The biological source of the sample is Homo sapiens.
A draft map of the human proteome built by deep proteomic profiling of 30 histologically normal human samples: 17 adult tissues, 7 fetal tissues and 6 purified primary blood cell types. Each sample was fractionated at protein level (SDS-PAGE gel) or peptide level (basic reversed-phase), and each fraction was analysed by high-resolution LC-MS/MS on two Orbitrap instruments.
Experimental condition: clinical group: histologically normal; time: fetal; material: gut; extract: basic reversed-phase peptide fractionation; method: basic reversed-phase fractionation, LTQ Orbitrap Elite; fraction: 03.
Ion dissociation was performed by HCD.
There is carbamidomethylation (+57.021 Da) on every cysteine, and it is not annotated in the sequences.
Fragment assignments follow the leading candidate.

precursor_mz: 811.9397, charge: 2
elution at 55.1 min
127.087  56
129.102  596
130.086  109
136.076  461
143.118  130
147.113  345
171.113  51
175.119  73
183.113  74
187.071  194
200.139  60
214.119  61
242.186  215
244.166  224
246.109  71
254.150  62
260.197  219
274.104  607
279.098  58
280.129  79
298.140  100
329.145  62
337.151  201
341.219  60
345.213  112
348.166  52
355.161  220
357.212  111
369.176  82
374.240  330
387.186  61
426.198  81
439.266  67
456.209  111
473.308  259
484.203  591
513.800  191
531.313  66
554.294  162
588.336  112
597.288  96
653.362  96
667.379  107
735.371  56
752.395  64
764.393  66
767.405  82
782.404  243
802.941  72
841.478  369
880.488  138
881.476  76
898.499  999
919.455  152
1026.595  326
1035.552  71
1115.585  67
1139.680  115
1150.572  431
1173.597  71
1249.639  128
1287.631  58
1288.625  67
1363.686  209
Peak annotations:
m/z 129.102: y1-H2O
m/z 130.086: y1-NH3
m/z 147.113: y1
m/z 183.113: a2
m/z 187.071: int(GE)
m/z 214.119: int(VN)
m/z 242.186: y2-H2O
m/z 254.150: int(PGV)
m/z 260.197: y2
m/z 274.104: int(SGE)
m/z 280.129: b3-H2O
m/z 298.140: b3
m/z 329.145: int(DVN)
m/z 337.151: b4-H2O
m/z 355.161: b4
m/z 357.212: y3-NH3
m/z 369.176: int(PGVD)
m/z 374.240: y3
m/z 387.186: int(SGEL)
m/z 456.209: a5
m/z 473.308: y4
m/z 484.203: b5
m/z 513.800: y10^2
m/z 588.336: y5
m/z 597.288: b6
m/z 764.393: b8-H2O
m/z 782.404: b8
m/z 802.941: p-H2O^2
m/z 841.478: y8
m/z 880.488: y9-H2O
m/z 881.476: y9-NH3
m/z 898.499: y9
m/z 919.455: b10-NH3
m/z 1026.595: y10
m/z 1035.552: b11
m/z 1139.680: y11
m/z 1150.572: b12
m/z 1249.639: b13
m/z 1363.686: b14
Peptide call: [-17.0265]-QVSGELKGPGVDVNLK (confidence 99%)
PTMs: cyclisation to pyroglutamate on the N-terminus; Molecular formula: C71H119N19O24; Monoisotopic mass: 1621.8675 Da; Mass error: -1.7 ppm; Organism: Homo sapiens; Neutral mass: 1621.865 Da; Order taken from the database: Q1-S3, P9-V11